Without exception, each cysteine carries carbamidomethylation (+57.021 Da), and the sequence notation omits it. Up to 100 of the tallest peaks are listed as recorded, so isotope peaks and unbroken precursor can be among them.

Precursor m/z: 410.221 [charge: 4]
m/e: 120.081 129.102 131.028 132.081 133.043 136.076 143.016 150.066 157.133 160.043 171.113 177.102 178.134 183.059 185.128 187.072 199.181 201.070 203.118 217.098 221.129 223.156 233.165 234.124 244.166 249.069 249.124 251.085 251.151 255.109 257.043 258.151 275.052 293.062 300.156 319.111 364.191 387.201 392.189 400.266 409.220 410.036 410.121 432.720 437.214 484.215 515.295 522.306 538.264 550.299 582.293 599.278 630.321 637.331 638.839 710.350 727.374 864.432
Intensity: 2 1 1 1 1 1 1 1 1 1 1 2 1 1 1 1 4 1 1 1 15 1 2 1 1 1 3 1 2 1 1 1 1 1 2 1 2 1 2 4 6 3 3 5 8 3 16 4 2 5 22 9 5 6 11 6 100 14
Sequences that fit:
  TFIIGELHPDDRPK, probability 0.99
Theoretical neutral mass: 1636.8573 Da | Protein match: Cytochrome b5 (CYB5A, P00167) | Species: Homo sapiens | Observed mass: 1636.855 Da
Identified fragments:
m/z 120.081: Imm-F
m/z 129.102: y1-H2O+
m/z 171.113: internal-IG
m/z 187.072: internal-GE
m/z 221.129: a2+
m/z 223.156: internal-LH-CO
m/z 244.166: y2+
m/z 249.124: b2+
m/z 251.151: internal-LH
m/z 258.151: y4++
m/z 300.156: internal-IGE
m/z 364.191: y6++
m/z 400.266: y3+
m/z 432.720: y7++
m/z 437.214: internal-GELH
m/z 484.215: internal-PDDR
m/z 515.295: y4+
m/z 582.293: y10++
m/z 630.321: y5+
m/z 638.839: y11++
m/z 710.350: y6-NH3+
m/z 727.374: y6+
m/z 864.432: y7+

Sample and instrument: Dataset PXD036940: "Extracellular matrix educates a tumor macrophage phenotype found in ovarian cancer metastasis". Sample species: Homo sapiens. Sample conditions: clinical group: ovarian cancer metastasis; extract: ECM enrichment, urea solubilization, trypsin digest. For digestion, trypsin was used. Source instrument: Q Exactive.